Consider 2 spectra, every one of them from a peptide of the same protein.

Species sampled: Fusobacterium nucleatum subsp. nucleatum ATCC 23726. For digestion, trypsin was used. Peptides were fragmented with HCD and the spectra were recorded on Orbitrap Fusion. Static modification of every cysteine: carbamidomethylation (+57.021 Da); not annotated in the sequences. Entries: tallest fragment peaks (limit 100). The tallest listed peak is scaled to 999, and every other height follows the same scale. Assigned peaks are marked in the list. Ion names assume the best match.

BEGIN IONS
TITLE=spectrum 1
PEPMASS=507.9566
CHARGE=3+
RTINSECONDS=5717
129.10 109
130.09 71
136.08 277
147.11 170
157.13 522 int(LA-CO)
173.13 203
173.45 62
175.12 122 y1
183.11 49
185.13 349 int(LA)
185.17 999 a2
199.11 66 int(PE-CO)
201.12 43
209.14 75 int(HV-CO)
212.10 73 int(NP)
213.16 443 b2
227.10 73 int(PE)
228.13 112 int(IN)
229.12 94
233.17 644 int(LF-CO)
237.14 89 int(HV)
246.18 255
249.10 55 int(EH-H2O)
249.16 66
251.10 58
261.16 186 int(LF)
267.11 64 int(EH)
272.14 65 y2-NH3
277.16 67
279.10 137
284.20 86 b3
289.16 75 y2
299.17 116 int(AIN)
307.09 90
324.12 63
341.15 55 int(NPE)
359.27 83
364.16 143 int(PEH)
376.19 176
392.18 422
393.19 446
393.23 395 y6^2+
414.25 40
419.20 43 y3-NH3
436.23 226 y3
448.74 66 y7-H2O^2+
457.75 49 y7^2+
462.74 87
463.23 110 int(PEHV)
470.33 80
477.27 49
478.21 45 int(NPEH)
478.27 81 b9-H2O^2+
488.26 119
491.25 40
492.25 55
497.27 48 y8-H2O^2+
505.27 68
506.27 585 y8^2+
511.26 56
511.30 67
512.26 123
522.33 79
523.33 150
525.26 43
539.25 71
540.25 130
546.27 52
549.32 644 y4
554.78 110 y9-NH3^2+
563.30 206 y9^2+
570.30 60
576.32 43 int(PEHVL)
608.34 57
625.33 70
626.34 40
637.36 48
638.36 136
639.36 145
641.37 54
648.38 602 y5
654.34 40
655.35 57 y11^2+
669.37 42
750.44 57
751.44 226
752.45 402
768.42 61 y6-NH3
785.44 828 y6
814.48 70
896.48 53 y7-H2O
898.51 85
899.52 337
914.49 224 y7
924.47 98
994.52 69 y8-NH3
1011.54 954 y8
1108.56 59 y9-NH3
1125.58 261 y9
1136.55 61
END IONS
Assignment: VLAINPEHVLFNR
Certainty: 99%

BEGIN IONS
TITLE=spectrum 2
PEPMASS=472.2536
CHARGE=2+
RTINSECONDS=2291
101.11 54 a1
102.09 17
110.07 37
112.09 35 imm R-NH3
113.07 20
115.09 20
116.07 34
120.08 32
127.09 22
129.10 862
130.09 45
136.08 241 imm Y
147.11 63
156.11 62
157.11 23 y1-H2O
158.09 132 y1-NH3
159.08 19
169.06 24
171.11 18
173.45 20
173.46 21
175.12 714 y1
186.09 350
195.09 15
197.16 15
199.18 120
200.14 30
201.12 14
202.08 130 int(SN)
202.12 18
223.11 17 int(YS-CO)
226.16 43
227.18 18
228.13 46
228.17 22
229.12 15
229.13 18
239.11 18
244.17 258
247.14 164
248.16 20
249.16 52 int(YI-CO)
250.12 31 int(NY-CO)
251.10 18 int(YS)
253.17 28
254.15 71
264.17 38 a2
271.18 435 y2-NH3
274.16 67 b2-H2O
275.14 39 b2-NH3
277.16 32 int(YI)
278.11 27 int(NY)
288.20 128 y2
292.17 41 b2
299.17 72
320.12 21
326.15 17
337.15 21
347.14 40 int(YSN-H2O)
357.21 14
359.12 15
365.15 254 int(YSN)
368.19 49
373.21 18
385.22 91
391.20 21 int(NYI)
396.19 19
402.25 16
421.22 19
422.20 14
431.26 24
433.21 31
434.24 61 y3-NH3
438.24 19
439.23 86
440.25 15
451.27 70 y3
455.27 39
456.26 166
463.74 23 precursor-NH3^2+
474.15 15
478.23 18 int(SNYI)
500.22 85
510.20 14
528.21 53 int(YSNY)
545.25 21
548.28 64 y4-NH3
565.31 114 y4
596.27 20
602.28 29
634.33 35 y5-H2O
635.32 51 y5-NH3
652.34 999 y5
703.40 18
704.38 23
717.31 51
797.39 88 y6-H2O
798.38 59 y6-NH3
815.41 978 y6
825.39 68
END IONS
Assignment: KYSNYIR
Certainty: 99%

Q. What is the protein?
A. Chaperone protein HtpG (htpG, Q8RGH4).

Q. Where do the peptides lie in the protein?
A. KYSNYIR (198-204), VLAINPEHVLFNR (551-563).

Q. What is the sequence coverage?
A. 20 out of 607 residues (3%).